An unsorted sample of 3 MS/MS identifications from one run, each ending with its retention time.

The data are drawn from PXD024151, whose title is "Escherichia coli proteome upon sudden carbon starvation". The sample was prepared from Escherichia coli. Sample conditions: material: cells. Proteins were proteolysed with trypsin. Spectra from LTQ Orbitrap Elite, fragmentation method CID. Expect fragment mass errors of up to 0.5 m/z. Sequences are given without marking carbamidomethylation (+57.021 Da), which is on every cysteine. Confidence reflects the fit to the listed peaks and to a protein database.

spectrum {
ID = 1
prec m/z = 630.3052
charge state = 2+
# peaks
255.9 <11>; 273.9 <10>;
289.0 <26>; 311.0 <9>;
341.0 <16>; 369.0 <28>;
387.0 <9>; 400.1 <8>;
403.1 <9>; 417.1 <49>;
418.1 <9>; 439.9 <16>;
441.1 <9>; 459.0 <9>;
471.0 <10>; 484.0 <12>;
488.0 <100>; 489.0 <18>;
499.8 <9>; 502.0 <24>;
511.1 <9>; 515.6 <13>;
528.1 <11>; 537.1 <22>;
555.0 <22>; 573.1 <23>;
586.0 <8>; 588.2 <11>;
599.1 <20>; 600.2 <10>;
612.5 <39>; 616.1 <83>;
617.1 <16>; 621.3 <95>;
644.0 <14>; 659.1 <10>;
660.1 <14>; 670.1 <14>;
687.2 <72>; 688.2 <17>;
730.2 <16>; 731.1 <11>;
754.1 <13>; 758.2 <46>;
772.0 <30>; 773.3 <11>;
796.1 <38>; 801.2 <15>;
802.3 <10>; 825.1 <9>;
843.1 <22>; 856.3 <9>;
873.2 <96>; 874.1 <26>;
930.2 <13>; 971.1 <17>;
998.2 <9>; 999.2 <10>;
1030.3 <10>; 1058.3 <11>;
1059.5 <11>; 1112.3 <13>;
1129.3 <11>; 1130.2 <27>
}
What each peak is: 289.0 [y2], 417.1 [y3], 488.0 [y4], 616.1 [y5], 687.2 [y6], 758.2 [y7], 873.2 [y8], 537.1 [y10 2+], 273.9 [b3], 387.0 [b4], 502.0 [b5], 573.1 [b6], 644.0 [b7], 772.0 [b8], 471.0 [y4-NH3], 599.1 [y5-NH3], 670.1 [y6-NH3], 255.9 [b3-H2O], 369.0 [b4-H2O], 484.0 [b5-H2O], 555.0 [b6-H2O], 754.1 [b8-H2O], 621.3 [prec-H2O 2+], 418.1 [y3 isotope], 489.0 [y4 isotope], 600.2 [y5-NH3 isotope], 617.1 [y5 isotope], 688.2 [y6 isotope], 874.1 [y8 isotope]
Possible identities:
1. ADSIDAAQAQNR 99%
tR = 25.4 min

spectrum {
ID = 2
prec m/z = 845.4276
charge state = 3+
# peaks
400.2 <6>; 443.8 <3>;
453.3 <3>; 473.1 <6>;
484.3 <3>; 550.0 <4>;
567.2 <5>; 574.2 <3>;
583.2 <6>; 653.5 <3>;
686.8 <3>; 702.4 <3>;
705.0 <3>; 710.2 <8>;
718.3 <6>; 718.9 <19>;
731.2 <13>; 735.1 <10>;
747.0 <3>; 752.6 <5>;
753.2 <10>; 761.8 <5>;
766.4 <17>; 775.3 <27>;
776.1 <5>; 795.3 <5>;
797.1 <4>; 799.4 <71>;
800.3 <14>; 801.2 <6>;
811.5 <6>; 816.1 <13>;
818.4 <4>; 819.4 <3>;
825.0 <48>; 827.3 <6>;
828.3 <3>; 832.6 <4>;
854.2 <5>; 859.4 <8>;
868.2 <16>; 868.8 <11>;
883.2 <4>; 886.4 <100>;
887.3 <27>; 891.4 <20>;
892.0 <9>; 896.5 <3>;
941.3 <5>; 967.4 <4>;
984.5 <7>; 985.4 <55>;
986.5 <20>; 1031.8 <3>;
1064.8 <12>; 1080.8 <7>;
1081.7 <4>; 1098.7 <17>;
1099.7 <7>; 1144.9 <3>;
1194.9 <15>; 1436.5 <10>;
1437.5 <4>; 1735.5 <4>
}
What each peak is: 473.1 [y4], 574.2 [y5], 702.4 [y6], 799.4 [y7], 400.2 [y7 2+], 886.4 [y8], 443.8 [y8 2+], 985.4 [y9], 1098.7 [y10], 891.4 [y16 2+], 984.5 [y18 2+], 1064.8 [y19 2+], 567.2 [b4], 753.2 [b6], 854.2 [b7], 1436.5 [b12], 718.9 [b12 2+], 775.3 [b13 2+], 825.0 [b14 2+], 868.2 [b15 2+], 1144.9 [b20 2+], 1194.9 [b21 2+], 967.4 [y9-H2O], 550.0 [b4-NH3], 735.1 [b6-H2O], 766.4 [b13-H2O 2+], 816.1 [b14-H2O 2+], 859.4 [b15-H2O 2+], 800.3 [y7 isotope], 887.3 [y8 isotope], 986.5 [y9 isotope], 1099.7 [y10 isotope], 1437.5 [b12 isotope]
Possible identities:
1. DYQCSVTPRDDVIVSPQTVQVK 99%
tR = 87.9 min

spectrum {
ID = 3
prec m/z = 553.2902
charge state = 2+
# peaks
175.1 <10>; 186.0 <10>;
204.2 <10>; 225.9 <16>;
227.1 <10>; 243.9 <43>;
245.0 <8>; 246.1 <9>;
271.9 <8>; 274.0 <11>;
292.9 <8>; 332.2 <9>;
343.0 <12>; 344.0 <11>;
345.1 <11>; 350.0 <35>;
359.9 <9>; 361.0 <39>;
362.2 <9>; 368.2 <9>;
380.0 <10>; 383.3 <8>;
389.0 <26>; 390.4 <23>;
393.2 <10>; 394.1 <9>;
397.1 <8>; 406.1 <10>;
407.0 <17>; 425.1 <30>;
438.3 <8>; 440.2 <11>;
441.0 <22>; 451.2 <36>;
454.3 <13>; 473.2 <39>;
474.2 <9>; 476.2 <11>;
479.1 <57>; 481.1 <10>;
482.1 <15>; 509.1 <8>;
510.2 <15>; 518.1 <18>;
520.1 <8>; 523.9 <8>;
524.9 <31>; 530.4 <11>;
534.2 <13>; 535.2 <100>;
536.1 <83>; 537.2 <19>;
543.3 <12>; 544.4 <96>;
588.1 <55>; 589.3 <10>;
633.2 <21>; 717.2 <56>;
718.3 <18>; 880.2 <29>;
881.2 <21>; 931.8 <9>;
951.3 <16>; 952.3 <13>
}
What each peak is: 175.1 [y1], 246.1 [y2], 345.1 [y3], 473.2 [y4], 588.1 [y5], 717.2 [y6], 880.2 [y7], 951.3 [y8], 476.2 [y8 2+], 524.9 [y9 2+], 225.9 [b3], 389.0 [b4], 518.1 [b5], 633.2 [b6], 361.0 [a4], 544.4 [prec-H2O 2+], 474.2 [y4 isotope], 589.3 [y5 isotope], 718.3 [y6 isotope], 881.2 [y7 isotope], 952.3 [y8 isotope]
Possible identities:
1. GPAYEDKVAR 99%
tR = 43.3 min